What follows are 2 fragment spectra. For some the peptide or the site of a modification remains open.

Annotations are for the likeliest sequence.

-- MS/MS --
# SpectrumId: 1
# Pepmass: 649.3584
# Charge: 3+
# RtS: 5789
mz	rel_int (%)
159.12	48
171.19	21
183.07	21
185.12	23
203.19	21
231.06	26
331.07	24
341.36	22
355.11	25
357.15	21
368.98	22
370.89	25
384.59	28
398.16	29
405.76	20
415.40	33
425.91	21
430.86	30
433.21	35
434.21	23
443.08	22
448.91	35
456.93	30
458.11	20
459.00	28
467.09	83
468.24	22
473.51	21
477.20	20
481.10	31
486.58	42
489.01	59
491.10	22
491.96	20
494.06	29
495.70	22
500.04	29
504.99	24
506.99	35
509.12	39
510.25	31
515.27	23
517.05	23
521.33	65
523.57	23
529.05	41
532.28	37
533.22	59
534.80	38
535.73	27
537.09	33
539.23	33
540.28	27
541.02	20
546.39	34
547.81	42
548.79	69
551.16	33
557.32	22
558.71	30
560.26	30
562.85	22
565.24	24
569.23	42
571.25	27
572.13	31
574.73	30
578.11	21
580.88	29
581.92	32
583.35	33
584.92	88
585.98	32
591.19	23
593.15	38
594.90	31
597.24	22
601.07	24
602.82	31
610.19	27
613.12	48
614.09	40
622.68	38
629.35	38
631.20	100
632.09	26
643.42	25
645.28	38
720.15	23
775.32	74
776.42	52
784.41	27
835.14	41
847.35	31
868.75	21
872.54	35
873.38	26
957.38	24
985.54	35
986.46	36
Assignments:
433.21: y4
546.39: y5 +L
645.28: y6 +V
847.35: y8 +AM
481.10: y9++ +I
775.32: b6
985.54: b8 +PI
231.06: y2-NH3
357.15: b3-H2O
Rank 1: NIFREDPIIAMVLNATK with an M+1 precursor
Confidence: very high
Mods: none
Elemental formula: C87H145N23O25S
Protein match: Pyrin and HIN domain-containing protein 1 (PYHIN1, Q6K0P9)
Taxon: Homo sapiens

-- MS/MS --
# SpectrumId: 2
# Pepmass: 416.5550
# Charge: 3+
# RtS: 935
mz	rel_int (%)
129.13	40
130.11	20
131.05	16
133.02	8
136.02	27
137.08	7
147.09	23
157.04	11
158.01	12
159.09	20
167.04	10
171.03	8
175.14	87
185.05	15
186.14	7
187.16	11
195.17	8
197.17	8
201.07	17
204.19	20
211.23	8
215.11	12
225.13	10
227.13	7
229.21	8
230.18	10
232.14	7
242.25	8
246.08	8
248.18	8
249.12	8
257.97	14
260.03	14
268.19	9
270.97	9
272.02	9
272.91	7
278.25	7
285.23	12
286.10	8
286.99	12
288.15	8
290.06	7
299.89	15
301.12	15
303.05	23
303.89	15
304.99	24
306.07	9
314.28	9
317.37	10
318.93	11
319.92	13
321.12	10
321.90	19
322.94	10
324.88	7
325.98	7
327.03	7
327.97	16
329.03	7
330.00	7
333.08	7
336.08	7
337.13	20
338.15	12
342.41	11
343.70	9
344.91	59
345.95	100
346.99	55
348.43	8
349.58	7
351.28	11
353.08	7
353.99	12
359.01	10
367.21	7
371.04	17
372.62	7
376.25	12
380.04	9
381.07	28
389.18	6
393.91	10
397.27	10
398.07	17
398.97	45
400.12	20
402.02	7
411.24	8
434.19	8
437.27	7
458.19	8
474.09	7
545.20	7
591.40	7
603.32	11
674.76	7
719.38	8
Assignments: no assignments
Rank 1: no confident match

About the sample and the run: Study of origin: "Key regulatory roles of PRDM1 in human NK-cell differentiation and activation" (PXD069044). The analysed material came from Homo sapiens. Biotinylated proteins were eluted from beads in SDS, reduced, alkylated and cleaned up by SP3, then digested with trypsin. Peptides were separated on a 120 min C18 nanoLC gradient and analysed on an Orbitrap Fusion Lumos. Recorded for this sample: material: primary NK cells; treatment: feeder cell co-culture; time: 28 days. Proteolysis: trypsin. Fragmentation by HCD; spectra measured on Orbitrap Fusion Lumos. Fragment masses are of low resolution, good to about 0.5 m/z.